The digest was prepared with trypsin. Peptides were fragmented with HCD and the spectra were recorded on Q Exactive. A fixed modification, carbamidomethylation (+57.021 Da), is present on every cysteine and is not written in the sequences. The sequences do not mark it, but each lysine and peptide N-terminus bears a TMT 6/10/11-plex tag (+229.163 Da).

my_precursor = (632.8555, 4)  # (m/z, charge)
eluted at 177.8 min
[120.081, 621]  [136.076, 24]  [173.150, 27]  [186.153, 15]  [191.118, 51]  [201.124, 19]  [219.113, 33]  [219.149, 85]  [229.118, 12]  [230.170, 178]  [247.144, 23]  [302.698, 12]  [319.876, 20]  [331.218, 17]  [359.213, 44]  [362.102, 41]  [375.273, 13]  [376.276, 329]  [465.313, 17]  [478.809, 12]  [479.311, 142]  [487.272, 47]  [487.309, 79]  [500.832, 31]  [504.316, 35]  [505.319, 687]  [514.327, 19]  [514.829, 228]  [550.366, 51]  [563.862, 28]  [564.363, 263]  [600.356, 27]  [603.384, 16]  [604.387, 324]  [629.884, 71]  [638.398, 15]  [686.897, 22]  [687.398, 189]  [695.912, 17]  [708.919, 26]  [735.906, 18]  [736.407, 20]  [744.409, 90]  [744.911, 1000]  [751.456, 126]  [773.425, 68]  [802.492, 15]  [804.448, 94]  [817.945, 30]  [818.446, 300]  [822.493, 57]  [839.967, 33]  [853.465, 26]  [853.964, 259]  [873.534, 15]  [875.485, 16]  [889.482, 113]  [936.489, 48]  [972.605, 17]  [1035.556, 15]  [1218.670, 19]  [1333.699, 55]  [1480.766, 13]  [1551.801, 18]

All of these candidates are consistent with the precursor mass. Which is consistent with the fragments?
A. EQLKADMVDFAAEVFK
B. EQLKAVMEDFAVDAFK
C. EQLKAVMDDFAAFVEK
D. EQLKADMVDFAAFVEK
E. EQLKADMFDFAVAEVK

Select C (EQLKAVMDDFAAFVEK).

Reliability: 99%
Annotation:
376.28 → y1
505.32 → y2
604.39 → y3
302.70 → y3(2+)
751.46 → y4
822.49 → y5
359.21 → b1
487.27 → b2
600.36 → b3
479.31 → b4(2+)
514.83 → b5(2+)
564.36 → b6(2+)
629.88 → b7(2+)
687.40 → b8(2+)
744.91 → b9(2+)
818.45 → b10(2+)
853.96 → b11(2+)
889.48 → b12(2+)
487.31 → y2-H2O
735.91 → b9-H2O(2+)
331.22 → a1
191.12 → internal FA-CO
201.12 → internal VE-CO
219.11 → internal FA
219.15 → internal FV-CO
229.12 → internal VE
247.14 → internal FV
362.10 → internal MDD
120.08 → imm. F
230.17 → cleaved tag
736.41 → b9-H2O(2+)+i